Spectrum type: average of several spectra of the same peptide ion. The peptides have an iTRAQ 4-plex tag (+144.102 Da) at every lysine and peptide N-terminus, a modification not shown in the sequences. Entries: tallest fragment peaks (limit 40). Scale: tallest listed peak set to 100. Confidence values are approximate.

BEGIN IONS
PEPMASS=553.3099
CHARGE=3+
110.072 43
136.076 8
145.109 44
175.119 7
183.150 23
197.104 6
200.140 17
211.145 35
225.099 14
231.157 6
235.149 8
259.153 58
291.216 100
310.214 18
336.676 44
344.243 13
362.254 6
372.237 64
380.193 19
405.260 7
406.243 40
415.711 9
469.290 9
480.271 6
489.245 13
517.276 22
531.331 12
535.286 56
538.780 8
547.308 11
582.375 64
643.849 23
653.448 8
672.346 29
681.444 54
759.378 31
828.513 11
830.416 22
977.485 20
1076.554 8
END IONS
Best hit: NIPLVFASHEDK (99%)
PTMs: only the fixed ones
Formula: C70[13C]6H120N18[15N]2O21
Matched intensity: 93%
Bonds covered: 11 of 11
Fragment annotation: y1 291.216, y2 406.243, y3 535.286, y4 672.346, y4^2 336.676, y5 759.378, y5^2 380.193, y6 830.416, y6^2 415.711, y7 977.485, y7^2 489.245, y8 1076.554, y8^2 538.780, y10^2 643.849, b1 259.153, b2 372.237, b3 469.290, b4 582.375, b5 681.444, b6 828.513, y3-H2O 517.276, a1 231.157, a2 344.243, a5 653.448, precursor-H2O^3 547.308, int IP-CO 183.150, int SH-CO 197.104, int IP 211.145, int SH 225.099, int PLV 310.214, immonium H 110.072, tag ion 145.109

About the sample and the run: organism=Plasmodium falciparum. Spectra were acquired by HCD fragmentation.